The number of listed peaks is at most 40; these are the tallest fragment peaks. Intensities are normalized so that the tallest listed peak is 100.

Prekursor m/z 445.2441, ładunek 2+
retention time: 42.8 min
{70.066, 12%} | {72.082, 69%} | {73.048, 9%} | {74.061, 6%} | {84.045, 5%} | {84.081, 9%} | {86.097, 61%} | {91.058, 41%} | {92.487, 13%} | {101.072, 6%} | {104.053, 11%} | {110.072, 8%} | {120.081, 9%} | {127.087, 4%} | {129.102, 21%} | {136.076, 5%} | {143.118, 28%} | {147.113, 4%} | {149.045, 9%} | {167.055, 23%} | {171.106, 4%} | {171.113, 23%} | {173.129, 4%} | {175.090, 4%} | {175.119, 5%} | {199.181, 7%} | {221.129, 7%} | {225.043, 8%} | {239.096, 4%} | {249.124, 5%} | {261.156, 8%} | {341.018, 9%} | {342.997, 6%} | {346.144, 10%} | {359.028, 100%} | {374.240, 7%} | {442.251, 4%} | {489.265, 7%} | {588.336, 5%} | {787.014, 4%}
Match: VAMVDLNK (confident)
Modified residues: none | Molecular formula: C38H68N10O12S | Share of listed intensity explained: 45% | Taxon: Sparus aurata | Neutral mass: 888.474 Da
Identified fragments: 72.082 -> imm(V), 84.081 -> imm(K-NH3), 86.097 -> imm(L/I), 104.053 -> imm(M), 129.102 -> y1-H2O+, 143.118 -> a2+, 147.113 -> y1+, 171.113 -> b2+, 261.156 -> y2+, 346.144 -> int. MVD, 374.240 -> y3+, 489.265 -> y4+, 588.336 -> y5+

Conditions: Biological source: Sparus aurata. Experimental condition: material: liver; trial: overcrowding; time: 54 days. The sample was digested using trypsin. Which instrument? Q Exactive.